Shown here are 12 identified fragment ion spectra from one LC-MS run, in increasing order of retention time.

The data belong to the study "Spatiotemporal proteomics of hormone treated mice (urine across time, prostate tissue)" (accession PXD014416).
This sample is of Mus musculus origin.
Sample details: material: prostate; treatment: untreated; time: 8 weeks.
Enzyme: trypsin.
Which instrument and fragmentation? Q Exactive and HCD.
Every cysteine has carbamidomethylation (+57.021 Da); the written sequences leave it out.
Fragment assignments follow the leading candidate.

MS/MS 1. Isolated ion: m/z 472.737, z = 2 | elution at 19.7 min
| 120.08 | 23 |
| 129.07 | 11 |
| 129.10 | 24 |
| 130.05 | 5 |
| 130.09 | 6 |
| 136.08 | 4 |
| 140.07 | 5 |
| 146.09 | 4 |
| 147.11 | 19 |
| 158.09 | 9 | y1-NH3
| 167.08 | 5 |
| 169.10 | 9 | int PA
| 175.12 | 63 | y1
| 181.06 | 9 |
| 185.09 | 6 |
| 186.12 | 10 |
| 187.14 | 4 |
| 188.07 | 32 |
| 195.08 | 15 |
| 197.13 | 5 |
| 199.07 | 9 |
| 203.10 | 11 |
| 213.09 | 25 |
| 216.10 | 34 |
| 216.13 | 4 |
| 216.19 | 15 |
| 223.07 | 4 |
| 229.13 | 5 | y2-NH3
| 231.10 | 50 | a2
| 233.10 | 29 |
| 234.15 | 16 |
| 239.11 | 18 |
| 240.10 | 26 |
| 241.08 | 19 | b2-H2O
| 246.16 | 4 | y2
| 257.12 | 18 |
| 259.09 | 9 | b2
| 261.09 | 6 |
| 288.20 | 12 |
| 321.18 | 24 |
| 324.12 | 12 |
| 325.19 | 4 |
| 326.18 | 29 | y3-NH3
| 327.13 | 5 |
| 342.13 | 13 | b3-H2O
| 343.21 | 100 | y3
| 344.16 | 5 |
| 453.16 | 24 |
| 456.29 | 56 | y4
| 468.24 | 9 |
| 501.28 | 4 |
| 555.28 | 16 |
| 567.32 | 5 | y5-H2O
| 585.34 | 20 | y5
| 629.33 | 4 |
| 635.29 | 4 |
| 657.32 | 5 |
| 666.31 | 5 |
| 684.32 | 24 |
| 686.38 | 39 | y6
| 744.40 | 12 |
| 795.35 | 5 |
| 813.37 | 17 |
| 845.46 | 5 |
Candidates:
1. EETEIPAR, secure, 99%
PTMs: none
Matched intensity: 42%
Bonds covered: 6 of 7
Protein's organism: Mus musculus

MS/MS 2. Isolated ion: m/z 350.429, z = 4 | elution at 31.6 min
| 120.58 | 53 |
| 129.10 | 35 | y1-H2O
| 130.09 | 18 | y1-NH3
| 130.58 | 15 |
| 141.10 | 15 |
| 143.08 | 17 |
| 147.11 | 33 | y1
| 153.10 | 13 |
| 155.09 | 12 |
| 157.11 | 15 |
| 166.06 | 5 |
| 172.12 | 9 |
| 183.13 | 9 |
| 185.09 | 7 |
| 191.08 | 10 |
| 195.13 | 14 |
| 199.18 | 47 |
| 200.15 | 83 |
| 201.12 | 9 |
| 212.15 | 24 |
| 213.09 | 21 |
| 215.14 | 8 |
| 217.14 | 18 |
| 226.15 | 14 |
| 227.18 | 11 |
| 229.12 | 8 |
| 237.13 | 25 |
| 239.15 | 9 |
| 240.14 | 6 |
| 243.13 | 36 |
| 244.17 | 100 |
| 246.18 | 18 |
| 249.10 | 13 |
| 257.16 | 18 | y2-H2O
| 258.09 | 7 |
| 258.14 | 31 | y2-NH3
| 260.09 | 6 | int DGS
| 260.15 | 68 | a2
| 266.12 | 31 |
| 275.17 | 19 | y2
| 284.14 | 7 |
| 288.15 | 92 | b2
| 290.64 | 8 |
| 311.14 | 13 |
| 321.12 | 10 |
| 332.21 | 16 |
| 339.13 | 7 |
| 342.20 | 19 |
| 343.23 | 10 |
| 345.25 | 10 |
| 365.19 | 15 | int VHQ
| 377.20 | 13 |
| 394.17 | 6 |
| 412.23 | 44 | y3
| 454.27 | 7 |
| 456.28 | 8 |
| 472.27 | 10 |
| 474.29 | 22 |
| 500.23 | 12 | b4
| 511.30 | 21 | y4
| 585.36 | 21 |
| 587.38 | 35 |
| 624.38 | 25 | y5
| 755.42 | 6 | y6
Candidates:
1. RMPDGSMLVHQK, secure, 99%
PTMs: none
Matched intensity: 33%
Bonds covered: 8 of 11

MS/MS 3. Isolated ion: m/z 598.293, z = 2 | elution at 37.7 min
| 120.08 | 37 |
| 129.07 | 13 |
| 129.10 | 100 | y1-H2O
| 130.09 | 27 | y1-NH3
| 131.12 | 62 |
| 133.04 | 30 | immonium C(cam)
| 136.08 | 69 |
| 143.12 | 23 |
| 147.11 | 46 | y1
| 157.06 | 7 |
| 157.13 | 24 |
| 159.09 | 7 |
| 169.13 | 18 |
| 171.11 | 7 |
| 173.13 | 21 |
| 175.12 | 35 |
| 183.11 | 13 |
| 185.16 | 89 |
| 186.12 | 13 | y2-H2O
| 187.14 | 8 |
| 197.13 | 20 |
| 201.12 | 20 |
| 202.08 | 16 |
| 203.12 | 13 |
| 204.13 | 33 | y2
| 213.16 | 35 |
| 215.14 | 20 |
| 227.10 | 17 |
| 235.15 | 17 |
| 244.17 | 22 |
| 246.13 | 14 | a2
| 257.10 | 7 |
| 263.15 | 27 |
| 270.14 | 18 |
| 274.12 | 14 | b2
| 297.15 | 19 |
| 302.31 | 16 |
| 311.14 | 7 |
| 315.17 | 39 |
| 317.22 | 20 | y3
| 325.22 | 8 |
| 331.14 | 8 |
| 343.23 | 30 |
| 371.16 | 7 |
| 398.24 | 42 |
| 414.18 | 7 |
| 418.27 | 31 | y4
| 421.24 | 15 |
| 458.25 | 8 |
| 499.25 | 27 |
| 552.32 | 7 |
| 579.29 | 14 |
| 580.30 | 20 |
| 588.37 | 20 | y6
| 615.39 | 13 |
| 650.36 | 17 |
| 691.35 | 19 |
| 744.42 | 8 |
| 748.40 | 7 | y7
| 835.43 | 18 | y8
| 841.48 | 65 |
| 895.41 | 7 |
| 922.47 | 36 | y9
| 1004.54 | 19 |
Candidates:
1. LCSSCGLTLGK, secure, 99%
PTMs: only the fixed ones
Matched intensity: 27%
Bonds covered: 8 of 10
Protein's organism: Mus musculus

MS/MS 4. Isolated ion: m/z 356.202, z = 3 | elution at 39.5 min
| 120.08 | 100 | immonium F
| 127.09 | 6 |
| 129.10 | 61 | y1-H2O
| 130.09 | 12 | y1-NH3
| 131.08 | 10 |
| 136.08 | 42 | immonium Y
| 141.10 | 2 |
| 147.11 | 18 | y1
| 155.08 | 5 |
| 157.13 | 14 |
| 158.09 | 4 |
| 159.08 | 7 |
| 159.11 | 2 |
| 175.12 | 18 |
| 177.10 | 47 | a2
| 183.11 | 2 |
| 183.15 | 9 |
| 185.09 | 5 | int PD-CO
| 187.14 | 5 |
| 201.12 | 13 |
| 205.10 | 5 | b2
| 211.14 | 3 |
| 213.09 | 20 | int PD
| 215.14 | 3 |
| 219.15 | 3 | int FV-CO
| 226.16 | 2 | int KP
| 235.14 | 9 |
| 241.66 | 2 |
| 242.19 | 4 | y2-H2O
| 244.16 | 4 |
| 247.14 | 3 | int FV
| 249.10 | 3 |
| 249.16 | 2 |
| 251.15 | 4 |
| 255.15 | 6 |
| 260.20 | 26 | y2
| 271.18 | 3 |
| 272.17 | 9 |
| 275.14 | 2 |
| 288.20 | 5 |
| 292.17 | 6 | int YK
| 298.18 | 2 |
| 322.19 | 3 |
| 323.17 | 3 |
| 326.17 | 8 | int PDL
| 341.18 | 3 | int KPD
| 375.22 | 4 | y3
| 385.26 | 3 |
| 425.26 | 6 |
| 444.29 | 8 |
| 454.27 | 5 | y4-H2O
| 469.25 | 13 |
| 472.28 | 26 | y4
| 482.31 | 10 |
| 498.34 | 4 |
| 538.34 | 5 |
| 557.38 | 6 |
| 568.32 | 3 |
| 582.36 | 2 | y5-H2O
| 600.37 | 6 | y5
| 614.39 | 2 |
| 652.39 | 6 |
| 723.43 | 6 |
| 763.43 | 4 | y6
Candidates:
1. GFVYKPDLK, secure, 99%
PTMs: none
Matched intensity: 64%
Bonds covered: 7 of 8
Protein's organism: Mus musculus

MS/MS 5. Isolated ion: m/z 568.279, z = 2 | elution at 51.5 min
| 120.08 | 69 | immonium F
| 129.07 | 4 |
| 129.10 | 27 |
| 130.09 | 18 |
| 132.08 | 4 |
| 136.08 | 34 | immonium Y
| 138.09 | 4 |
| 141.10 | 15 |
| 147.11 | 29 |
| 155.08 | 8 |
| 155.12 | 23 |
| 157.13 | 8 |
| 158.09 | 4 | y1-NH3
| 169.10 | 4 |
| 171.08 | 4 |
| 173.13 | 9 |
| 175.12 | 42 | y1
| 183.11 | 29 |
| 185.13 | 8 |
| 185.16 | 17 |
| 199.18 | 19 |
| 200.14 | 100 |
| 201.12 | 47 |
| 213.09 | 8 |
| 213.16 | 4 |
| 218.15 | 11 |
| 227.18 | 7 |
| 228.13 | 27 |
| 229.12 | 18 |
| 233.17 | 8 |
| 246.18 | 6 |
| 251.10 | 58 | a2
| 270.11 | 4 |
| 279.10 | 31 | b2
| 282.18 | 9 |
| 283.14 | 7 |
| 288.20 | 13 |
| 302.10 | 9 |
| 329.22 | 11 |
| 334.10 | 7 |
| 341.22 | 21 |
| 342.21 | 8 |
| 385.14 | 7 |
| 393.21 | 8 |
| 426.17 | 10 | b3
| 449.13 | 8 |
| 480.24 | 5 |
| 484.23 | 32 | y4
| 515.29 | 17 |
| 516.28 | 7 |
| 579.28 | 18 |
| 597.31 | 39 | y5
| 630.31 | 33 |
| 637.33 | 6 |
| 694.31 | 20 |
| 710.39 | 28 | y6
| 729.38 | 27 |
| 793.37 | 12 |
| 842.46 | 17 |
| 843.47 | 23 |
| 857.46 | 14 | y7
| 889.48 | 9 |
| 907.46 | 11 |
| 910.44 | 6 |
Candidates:
1. DYFLIGHDR, secure, 99%
PTMs: none
Matched intensity: 31%
Bonds covered: 5 of 8
Protein's organism: Mus musculus
Likely co-fragmented peptide: NLLVDGEM(ox)VK [z=2] - 147.11 y1 | 228.13 b2 | 246.18 y2 | 341.22 b3 | 393.21 y3 | 579.28 y5 | 694.31 y6 | 793.37 y7

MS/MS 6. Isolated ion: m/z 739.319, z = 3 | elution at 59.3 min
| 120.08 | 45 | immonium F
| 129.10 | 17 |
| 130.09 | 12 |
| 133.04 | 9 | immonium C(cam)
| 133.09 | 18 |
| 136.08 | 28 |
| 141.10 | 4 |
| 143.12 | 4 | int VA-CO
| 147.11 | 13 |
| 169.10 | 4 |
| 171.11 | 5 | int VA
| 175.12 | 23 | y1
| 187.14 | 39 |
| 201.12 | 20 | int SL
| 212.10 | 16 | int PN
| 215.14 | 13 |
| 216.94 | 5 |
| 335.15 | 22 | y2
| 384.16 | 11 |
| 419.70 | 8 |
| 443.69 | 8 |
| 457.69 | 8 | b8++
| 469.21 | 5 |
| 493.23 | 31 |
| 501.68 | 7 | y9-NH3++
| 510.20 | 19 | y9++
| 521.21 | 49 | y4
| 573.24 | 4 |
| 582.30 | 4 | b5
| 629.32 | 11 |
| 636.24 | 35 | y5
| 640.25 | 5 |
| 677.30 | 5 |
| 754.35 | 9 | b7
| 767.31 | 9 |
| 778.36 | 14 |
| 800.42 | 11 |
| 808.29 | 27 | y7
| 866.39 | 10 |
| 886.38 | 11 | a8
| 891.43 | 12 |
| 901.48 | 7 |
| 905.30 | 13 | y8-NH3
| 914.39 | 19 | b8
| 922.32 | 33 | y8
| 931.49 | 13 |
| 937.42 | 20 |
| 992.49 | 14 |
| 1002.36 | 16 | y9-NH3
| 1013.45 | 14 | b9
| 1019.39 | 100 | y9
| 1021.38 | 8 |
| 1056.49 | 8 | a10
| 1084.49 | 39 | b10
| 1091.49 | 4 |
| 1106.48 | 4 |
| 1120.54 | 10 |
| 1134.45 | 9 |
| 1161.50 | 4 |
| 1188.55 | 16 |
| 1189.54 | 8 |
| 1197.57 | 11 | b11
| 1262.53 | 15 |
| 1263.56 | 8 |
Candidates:
1. FPSLHGDCVALPNGDDGECR, secure, 99%
PTMs: only the fixed ones
Matched intensity: 56%
Bonds covered: 12 of 19
Protein's organism: Mus musculus

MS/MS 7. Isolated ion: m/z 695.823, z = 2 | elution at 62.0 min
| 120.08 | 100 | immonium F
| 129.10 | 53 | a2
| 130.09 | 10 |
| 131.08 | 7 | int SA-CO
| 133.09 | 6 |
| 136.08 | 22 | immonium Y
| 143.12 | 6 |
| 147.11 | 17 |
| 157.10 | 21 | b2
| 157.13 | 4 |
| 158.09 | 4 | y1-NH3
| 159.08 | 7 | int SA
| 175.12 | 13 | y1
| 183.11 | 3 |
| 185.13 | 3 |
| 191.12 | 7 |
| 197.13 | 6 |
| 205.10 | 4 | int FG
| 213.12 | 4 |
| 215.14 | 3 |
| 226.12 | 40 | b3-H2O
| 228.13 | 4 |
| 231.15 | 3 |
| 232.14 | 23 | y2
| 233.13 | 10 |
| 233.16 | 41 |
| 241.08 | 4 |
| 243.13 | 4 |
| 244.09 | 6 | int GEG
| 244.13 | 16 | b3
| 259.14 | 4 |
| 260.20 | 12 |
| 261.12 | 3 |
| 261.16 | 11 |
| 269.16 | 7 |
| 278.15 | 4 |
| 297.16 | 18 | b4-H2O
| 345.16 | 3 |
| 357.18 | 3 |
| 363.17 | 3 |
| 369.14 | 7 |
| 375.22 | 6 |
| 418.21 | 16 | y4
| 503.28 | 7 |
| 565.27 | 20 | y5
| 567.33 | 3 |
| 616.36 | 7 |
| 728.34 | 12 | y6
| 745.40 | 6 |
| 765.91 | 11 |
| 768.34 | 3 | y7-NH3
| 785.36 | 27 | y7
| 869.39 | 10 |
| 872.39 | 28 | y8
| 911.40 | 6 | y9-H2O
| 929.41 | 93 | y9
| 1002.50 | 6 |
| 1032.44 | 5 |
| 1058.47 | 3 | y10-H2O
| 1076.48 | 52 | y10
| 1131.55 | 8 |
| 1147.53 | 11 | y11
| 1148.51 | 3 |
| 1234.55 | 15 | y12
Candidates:
1. GVSAFGSGYFGEGR, secure, 99%
PTMs: none
Matched intensity: 70%
Bonds covered: 11 of 13
Protein's organism: Mus musculus

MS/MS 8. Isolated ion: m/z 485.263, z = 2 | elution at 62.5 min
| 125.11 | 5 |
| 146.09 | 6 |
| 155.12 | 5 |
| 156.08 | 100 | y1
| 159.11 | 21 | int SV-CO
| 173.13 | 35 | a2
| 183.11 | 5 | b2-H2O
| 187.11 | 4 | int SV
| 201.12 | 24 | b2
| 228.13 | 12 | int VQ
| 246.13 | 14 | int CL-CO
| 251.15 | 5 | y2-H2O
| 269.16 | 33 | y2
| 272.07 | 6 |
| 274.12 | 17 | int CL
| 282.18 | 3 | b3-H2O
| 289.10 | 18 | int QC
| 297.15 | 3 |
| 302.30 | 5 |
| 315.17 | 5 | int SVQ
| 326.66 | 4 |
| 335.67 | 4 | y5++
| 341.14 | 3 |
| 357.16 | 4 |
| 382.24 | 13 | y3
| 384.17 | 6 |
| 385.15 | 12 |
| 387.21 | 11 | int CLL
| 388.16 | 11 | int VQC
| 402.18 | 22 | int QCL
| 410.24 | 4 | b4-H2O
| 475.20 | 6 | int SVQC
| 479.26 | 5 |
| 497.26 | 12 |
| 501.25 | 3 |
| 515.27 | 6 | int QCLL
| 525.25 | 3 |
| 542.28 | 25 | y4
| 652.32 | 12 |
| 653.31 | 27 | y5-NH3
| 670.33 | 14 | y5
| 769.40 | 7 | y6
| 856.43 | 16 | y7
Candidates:
1. LSVQCLLH, secure, 99%
PTMs: only the fixed ones
Matched intensity: 83%
Bonds covered: 7 of 7
Protein's organism: Mus musculus

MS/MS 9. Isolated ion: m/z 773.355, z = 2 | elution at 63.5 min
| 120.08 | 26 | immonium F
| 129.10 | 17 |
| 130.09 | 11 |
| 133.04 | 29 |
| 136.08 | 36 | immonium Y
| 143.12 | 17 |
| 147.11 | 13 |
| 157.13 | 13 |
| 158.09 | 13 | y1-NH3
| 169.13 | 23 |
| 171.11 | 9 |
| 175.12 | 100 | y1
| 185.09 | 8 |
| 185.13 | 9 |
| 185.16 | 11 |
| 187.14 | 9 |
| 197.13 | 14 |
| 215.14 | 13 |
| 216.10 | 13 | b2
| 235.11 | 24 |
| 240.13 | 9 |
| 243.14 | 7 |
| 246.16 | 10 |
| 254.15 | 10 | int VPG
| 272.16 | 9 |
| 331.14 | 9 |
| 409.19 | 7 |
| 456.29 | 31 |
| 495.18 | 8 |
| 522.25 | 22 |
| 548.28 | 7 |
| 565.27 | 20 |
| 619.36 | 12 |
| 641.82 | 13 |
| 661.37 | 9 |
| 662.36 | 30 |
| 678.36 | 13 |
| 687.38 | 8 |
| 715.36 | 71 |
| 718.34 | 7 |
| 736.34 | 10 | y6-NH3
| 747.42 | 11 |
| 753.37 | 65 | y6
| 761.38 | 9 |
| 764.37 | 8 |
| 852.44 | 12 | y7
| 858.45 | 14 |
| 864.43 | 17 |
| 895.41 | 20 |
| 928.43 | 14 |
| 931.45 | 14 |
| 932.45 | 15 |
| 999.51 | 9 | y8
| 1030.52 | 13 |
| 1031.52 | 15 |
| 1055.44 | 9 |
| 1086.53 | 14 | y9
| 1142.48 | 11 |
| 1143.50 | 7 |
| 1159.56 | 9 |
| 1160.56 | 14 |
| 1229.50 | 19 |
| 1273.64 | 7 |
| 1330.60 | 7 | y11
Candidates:
1. NTDESFVPGYNFR, secure, 99%
PTMs: none
Matched intensity: 30%
Bonds covered: 6 of 12
Protein's organism: Mus musculus

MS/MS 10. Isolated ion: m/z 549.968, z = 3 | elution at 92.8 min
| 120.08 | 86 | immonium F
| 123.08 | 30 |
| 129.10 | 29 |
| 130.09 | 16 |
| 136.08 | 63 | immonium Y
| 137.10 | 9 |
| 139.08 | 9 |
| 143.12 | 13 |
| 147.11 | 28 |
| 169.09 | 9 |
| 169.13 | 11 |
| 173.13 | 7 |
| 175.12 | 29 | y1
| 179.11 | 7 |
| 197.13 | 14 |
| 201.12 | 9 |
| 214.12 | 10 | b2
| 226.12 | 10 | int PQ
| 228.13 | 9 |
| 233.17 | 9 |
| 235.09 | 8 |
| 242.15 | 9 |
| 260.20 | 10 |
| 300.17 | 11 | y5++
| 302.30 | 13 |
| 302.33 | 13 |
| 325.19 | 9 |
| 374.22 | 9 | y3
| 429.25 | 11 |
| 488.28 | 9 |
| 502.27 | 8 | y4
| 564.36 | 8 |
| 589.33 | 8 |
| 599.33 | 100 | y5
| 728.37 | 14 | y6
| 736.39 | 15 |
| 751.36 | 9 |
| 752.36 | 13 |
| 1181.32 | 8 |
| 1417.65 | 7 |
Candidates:
1. VNFLGLYLEPQQAR, probable, 90%
PTMs: none
Matched intensity: 49%
Bonds covered: 6 of 13
Protein's organism: Mus musculus

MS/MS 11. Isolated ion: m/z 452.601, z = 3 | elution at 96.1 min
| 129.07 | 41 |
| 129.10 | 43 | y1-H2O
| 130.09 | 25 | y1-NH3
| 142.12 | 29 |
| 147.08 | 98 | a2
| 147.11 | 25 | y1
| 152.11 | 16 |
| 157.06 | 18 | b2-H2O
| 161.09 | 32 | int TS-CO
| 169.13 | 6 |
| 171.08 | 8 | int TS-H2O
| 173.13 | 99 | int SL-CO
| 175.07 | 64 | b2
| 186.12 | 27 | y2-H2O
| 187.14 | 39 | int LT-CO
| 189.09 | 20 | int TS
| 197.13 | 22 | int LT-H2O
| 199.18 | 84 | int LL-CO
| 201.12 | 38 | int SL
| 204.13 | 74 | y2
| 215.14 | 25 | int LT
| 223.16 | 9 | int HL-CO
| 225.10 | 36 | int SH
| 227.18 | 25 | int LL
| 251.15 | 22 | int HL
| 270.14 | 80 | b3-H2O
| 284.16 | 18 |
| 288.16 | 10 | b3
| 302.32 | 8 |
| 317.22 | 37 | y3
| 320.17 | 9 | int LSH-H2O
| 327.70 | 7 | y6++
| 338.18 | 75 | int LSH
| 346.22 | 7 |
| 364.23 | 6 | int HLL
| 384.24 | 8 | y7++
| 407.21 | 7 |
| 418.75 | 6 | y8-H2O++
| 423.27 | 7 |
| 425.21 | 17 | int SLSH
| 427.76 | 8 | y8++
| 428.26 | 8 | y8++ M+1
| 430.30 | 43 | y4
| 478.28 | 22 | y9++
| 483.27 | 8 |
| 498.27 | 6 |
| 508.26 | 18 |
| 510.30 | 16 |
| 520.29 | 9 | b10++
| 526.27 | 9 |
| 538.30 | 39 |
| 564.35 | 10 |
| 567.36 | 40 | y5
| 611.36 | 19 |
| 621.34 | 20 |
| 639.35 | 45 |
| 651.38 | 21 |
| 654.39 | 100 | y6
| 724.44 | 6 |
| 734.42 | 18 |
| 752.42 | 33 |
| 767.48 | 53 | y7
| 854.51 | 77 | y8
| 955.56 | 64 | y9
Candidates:
1. SSLLTSLSHLLGK, secure, 99%
PTMs: none
Matched intensity: 79%
Bonds covered: 11 of 12

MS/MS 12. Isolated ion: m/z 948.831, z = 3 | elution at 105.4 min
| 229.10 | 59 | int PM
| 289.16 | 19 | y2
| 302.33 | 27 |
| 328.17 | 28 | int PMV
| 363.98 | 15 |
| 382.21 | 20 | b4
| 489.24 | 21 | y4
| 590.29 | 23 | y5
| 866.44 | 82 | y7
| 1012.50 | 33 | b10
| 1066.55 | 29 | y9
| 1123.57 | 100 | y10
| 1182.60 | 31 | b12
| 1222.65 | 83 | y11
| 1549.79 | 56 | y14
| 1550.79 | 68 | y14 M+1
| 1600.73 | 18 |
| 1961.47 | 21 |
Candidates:
1. GPQVTVDSEVVALPMVVGSIYITAENR, probable, 90%
PTMs: none
Matched intensity: 89%
Bonds covered: 11 of 26
Protein's organism: Mus musculus